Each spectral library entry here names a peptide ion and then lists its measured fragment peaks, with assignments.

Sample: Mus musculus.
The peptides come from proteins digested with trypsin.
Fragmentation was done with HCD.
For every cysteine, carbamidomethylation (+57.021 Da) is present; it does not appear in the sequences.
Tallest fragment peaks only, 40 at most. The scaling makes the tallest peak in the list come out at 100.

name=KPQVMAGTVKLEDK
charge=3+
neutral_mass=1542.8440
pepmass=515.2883
Peak,ProductMz,rel. int.,annotation
1,101.071,14,immonium Q
2,102.055,9,immonium E
3,104.053,11,immonium M
4,110.072,13,
5,115.087,11,
6,120.081,13,
7,129.102,100,y1-H2O
8,130.086,50,y1-NH3
9,136.076,6,
10,147.113,50,y1
11,155.118,7,
12,159.092,5,
13,173.129,20,
14,183.113,6,
15,198.124,6,
16,200.139,8,
17,201.124,5,
18,226.119,34,
19,226.155,6,b2
20,228.134,7,
21,260.197,6,
22,262.140,18,y2
23,325.187,14,internal PQV
24,373.171,7,y3-H2O
25,450.257,6,
26,453.281,10,b4
27,486.256,5,y4-H2O
28,504.266,15,y4
29,578.315,20,
30,584.322,6,b5
31,586.828,17,
32,628.345,28,
33,632.361,13,y5
34,642.344,39,
35,656.371,9,
36,684.889,18,
37,685.390,18,
38,699.441,9,
39,743.401,6,
40,813.429,6,b8
END
Estimated confidence: secure